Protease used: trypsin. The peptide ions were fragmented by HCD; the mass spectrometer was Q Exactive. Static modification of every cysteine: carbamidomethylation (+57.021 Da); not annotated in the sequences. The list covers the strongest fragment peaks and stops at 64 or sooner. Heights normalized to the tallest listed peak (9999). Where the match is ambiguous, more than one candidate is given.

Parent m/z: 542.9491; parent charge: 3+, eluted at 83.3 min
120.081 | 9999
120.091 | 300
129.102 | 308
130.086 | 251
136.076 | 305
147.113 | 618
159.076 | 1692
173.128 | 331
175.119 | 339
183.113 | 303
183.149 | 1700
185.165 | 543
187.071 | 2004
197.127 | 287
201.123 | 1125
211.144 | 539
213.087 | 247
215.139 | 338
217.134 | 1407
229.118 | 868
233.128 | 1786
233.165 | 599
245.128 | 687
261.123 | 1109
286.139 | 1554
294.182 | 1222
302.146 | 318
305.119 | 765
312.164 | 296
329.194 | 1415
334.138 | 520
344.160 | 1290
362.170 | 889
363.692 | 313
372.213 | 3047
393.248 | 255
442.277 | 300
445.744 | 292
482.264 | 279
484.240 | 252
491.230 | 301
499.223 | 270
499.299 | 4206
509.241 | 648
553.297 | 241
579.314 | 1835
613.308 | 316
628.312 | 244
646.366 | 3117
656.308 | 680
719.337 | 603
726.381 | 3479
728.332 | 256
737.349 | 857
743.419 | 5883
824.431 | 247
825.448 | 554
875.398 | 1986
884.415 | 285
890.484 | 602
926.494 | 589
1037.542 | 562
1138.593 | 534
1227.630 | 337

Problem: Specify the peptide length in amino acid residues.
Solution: Residue count: 14.

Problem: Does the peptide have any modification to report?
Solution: The answer is no.

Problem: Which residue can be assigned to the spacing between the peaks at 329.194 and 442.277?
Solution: A residue mass of 113.084, that of leucine or isoleucine (L/I), matches the observed gap of 113.083.

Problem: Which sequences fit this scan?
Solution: IDPYTFFPFGLGPR
ID confidence: confident

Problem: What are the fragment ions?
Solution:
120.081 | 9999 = F immonium
120.091 | 300 = none
129.102 | 308 = none
130.086 | 251 = none
136.076 | 305 = Y immonium
147.113 | 618 = none
159.076 | 1692 = none
173.128 | 331 = none
175.119 | 339 = y1
183.113 | 303 = none
183.149 | 1700 = none
185.165 | 543 = none
187.071 | 2004 = none
197.127 | 287 = none
201.123 | 1125 = a2
211.144 | 539 = none
213.087 | 247 = int(DP)
215.139 | 338 = none
217.134 | 1407 = int(FP-CO)
229.118 | 868 = b2
233.128 | 1786 = int(PY-CO)
233.165 | 599 = none
245.128 | 687 = int(FP)
261.123 | 1109 = int(PY)
286.139 | 1554 = none
294.182 | 1222 = none
302.146 | 318 = none
305.119 | 765 = none
312.164 | 296 = y3-NH3
329.194 | 1415 = y3
334.138 | 520 = none
344.160 | 1290 = int(PYT-H2O)
362.170 | 889 = int(PYT)
363.692 | 313 = none
372.213 | 3047 = y7 2+
393.248 | 255 = none
442.277 | 300 = y4
445.744 | 292 = y8 2+
482.264 | 279 = y5-NH3
484.240 | 252 = none
491.230 | 301 = none
499.223 | 270 = none
499.299 | 4206 = y5
509.241 | 648 = int(PYTF)
553.297 | 241 = none
579.314 | 1835 = none
613.308 | 316 = none
628.312 | 244 = none
646.366 | 3117 = y6
656.308 | 680 = int(PYTFF)
719.337 | 603 = b6-H2O
726.381 | 3479 = y7-NH3
728.332 | 256 = none
737.349 | 857 = b6
743.419 | 5883 = y7
824.431 | 247 = none
825.448 | 554 = none
875.398 | 1986 = none
884.415 | 285 = b7
890.484 | 602 = y8
926.494 | 589 = none
1037.542 | 562 = y9
1138.593 | 534 = y10
1227.630 | 337 = none

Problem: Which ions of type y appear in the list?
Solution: y1, y3, y4, y5, y6, y7, y8, y9 and y10.

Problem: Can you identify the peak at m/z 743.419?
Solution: m/z 743.419 is assigned as y7, that is, the last 7 residues (PFGLGPR), charge 1+.

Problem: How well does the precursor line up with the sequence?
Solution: Taking 542.9487 as the calculated m/z, the error equals +0.8 ppm.